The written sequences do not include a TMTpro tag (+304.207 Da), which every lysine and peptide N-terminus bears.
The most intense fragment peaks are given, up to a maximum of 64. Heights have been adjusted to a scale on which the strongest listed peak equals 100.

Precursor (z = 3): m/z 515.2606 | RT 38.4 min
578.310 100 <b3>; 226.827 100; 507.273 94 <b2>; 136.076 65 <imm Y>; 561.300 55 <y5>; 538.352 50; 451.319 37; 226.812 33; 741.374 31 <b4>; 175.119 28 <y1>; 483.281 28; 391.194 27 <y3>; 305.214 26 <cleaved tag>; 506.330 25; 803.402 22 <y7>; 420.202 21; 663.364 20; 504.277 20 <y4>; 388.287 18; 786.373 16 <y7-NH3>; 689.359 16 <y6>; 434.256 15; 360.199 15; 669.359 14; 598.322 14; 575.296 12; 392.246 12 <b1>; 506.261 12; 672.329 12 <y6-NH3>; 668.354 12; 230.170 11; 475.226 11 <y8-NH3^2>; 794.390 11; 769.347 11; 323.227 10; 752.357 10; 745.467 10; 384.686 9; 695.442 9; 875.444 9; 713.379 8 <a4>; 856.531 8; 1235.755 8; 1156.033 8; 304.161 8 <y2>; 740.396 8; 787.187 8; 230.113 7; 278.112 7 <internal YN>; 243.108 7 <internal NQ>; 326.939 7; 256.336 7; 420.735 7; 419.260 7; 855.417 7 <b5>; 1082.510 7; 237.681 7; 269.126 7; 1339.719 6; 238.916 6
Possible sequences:
#1 SDAYNQGLSER, 99%
PTMs: only the fixed ones
Theoretical neutral mass: 1542.7599 Da
Mass error: +0.1 ppm
Explained intensity: 48%
Backbone bonds with an ion: 10 of 10
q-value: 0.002
Specificity: one end was not made by the enzyme
Order taken from the database: none

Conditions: The peptides result from digestion with trypsin. The instrument was Orbitrap Fusion Lumos.